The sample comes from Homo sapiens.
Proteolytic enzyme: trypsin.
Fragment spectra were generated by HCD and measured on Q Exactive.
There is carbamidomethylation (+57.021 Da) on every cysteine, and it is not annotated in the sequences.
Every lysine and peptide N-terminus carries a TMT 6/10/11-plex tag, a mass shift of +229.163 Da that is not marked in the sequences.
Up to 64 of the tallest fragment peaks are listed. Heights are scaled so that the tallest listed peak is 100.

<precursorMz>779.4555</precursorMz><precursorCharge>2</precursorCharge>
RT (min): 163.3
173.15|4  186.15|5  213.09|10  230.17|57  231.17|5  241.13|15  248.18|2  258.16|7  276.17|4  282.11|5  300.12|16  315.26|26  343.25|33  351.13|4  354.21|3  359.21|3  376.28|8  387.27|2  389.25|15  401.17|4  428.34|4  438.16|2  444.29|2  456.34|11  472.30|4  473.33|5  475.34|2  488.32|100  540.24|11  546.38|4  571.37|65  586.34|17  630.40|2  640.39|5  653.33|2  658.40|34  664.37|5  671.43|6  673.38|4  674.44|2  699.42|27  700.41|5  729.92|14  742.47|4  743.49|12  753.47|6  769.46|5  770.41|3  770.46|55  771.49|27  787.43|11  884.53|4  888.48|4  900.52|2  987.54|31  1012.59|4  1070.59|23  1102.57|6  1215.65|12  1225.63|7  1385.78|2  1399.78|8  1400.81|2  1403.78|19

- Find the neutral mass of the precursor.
  It comes to 1556.896 Da, via (m/z − 1.00728) × 2.

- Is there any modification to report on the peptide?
  Modifications to report: none.

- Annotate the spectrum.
  m/z 231.17: y2 +LV
m/z 387.27: y3 +R
m/z 488.32: y4 +T
m/z 787.43: y7 +PSD
m/z 900.52: y8 +L
m/z 987.54: y9 +S
m/z 1102.57: y10 +D
m/z 1215.65: y11 +L
m/z 343.25: b1 +L
m/z 456.34: b2 +L
m/z 571.37: b3 +D
m/z 658.40: b4 +S
m/z 771.49: b5 +L
m/z 1070.59: b8 +PSD
m/z 664.37: b10^2 +TR
m/z 770.41: y7-17
m/z 640.39: b4-18
m/z 753.47: b5-18
m/z 315.26: a1
m/z 428.34: a2
m/z 630.40: a4
m/z 743.49: a5
m/z 258.16: int TR
m/z 282.11: int PSD-18
m/z 300.12: int PSD
m/z 401.17: int PSDT
m/z 230.17: whole tag

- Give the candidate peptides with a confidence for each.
  * LLDSLPSDTRLV 0.99

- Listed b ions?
  b1, b2, b3, b4, b5, b8 and b10.